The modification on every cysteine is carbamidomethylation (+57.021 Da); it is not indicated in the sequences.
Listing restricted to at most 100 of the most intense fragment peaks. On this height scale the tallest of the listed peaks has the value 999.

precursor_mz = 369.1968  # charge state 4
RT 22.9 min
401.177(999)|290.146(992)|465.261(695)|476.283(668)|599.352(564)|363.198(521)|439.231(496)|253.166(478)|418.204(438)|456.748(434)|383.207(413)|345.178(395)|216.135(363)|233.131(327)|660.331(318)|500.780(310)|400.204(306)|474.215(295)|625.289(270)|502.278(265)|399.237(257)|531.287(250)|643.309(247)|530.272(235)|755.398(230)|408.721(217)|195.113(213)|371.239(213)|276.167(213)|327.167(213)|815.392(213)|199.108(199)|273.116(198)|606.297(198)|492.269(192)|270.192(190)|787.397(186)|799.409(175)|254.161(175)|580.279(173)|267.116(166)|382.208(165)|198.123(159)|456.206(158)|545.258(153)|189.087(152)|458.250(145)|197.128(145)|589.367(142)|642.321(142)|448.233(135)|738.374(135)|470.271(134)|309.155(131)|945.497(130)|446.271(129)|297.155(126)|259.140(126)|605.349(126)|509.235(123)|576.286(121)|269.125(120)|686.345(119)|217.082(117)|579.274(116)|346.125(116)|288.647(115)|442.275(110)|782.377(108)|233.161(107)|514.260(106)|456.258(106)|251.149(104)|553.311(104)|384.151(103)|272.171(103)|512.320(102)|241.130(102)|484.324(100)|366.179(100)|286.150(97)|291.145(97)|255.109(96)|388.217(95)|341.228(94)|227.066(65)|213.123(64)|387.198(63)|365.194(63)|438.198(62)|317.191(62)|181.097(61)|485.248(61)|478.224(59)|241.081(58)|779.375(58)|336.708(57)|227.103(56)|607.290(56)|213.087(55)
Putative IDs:
1. KSEEALRELQDR 99%
Mods: none | Precursor error: -0.2 ppm | Backbone bonds with an ion: 9 of 11 | Species: Leishmania mexicana | Residues the ladder does not order: K1-S2, D11-R12
Fragment assignments:
m/z 290.146: y2+ +DR
m/z 418.204: y3+ +Q
m/z 531.287: y4+ +L
m/z 660.331: y5+ +E
m/z 408.721: y6++ +R
m/z 465.261: y7++ +L
m/z 500.780: y8++ +A
m/z 216.135: b2+ +KS
m/z 345.178: b3+ +E
m/z 474.215: b4+ +E
m/z 545.258: b5+ +A
m/z 273.116: y2-NH3+
m/z 401.177: y3-NH3+
m/z 514.260: y4-NH3+
m/z 642.321: y5-H2O+
m/z 643.309: y5-NH3+
m/z 799.409: y6-NH3+
m/z 400.204: y6-NH3++
m/z 456.258: y7-H2O++
m/z 456.748: y7-NH3++
m/z 492.269: y8-NH3++
m/z 198.123: b2-H2O+
m/z 199.108: b2-NH3+
m/z 327.167: b3-H2O+
m/z 456.206: b4-H2O+
m/z 189.087: SE-CO internal
m/z 217.082: SE internal
m/z 270.192: LR internal
m/z 286.150: RE internal
m/z 341.228: ALR internal
m/z 346.125: SEE internal
m/z 399.237: LRE internal
m/z 470.271: EALR internal
m/z 512.320: LREL internal

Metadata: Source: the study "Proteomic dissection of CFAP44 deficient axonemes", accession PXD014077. Biological source: Leishmania mexicana MHOM/GT/2001/U1103. Sample conditions: strain: MHOM/GT/2001/U1103 Cas9 T7; material: flagellar skeletons (axonemes) of promastigotes; genotype: parental (Cas9 T7); extract: detergent- and salt-insoluble flagellar skeleton fraction. The digesting enzyme was trypsin. MS/MS on Q Exactive, fragmentation by HCD.